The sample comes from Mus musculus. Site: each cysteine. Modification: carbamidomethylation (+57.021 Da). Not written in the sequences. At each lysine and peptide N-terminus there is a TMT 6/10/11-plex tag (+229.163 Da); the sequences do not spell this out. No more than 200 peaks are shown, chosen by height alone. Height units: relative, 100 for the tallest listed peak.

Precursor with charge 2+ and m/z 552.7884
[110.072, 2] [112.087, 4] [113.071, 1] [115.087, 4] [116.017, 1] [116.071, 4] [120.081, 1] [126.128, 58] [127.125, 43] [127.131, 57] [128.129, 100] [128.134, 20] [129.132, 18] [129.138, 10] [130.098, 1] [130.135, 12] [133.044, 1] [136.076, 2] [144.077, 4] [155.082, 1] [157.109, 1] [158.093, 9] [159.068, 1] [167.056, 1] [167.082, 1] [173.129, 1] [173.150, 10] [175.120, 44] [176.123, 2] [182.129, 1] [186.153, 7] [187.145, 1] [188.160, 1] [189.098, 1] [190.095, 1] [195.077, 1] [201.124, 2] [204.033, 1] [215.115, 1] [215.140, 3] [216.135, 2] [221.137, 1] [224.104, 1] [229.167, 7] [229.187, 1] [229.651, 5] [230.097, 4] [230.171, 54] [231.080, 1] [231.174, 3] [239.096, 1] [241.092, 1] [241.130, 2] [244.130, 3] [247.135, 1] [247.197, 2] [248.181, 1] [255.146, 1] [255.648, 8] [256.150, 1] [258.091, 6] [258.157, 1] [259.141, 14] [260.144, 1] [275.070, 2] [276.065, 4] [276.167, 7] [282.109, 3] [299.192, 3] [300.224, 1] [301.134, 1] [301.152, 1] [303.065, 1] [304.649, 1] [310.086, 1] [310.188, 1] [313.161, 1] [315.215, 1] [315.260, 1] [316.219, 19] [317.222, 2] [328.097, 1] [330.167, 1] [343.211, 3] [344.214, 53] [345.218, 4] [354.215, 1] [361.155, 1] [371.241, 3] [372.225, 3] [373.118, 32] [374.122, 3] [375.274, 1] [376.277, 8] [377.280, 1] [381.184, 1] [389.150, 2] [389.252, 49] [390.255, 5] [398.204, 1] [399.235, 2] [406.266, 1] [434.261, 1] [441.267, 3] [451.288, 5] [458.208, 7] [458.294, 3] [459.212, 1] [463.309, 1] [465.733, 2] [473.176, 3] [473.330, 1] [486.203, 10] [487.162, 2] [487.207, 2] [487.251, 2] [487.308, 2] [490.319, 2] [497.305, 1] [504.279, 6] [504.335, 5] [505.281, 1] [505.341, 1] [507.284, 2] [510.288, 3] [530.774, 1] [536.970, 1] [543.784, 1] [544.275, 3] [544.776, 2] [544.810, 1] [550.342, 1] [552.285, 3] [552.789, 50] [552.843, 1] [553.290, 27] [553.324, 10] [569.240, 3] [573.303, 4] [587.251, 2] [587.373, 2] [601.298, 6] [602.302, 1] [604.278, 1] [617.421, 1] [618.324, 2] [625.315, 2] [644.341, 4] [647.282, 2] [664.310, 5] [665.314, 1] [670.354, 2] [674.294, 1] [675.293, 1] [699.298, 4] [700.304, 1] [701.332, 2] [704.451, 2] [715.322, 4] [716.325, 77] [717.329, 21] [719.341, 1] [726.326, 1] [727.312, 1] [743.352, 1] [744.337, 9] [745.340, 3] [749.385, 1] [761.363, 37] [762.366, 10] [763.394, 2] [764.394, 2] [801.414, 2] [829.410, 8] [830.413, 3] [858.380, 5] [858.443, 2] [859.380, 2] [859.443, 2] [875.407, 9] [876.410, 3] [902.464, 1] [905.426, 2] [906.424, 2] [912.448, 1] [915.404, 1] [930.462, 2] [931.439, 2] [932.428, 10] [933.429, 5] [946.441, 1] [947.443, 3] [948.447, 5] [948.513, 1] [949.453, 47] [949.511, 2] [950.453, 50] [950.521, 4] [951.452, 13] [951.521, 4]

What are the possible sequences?
NPCN(deam)ITR
Confidence: 99%

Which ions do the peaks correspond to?
175.120 is y1, 276.167 is y2, 389.252 is y3, 504.279 is y4, 664.310 is y5, 761.363 is y6, 381.184 is y6(2+), 344.214 is b1, 441.267 is b2, 601.298 is b3, 716.325 is b4, 829.410 is b5, 930.462 is b6, 157.109 is y1-H2O, 158.093 is y1-NH3, 258.157 is y2-H2O, 259.141 is y2-NH3, 371.241 is y3-H2O, 372.225 is y3-NH3, 487.251 is y4-NH3, 244.130 is y4-NH3(2+), 647.282 is y5-NH3, 743.352 is y6-H2O, 744.337 is y6-NH3, 699.298 is b4-NH3, 912.448 is b6-H2O, 316.219 is a1, 573.303 is a3, 801.414 is a5, 902.464 is a6, 543.784 is precursor-H2O(2+), 544.275 is precursor-NH3(2+), 552.789 is precursor(2+), 187.145 is IT-CO internal, 215.140 is IT internal, 230.097 is PC-CO internal, 258.091 is PC internal, 276.065 is CN(deam) internal, 330.167 is N(deam)IT internal, 373.118 is PCN(deam) internal, 389.150 is CN(deam)I internal, 486.203 is PCN(deam)I internal, 587.251 is PCN(deam)IT internal, 112.087 is Imm-R-NH3, 133.044 is Imm-C(cam), 230.171 is intact tag, 126.128 is reporter, 127.125 is reporter, 127.131 is reporter, 128.129 is reporter, 128.134 is reporter, 129.132 is reporter, 129.138 is reporter, 130.135 is reporter, 176.123 is y1 13C, 231.174 is intact tag 13C, 260.144 is y2-NH3 13C, 317.222 is a1 13C, 345.218 is b1 13C, 374.122 is PCN(deam) internal 13C, 390.255 is y3 13C, 487.207 is PCN(deam)I internal 13C, 505.281 is y4 13C, 544.776 is precursor-NH3(2+) 13C, 553.290 is precursor(2+) 13C, 602.302 is b3 13C, 665.314 is y5 13C, 700.304 is b4-NH3 13C, 717.329 is b4 13C, 745.340 is y6-NH3 13C, 762.366 is y6 13C, 830.413 is b5 13C

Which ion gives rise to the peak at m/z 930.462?
The signal at m/z 930.462 is annotated b6: the first 6 residues (NPCNIT), charge 1+.

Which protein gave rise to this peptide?
ADP-ribosyl cyclase/cyclic ADP-ribose hydrolase 1 (Cd38, P56528), residues 101 to 107.

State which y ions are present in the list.
y1, y2, y3, y4, y5 and y6.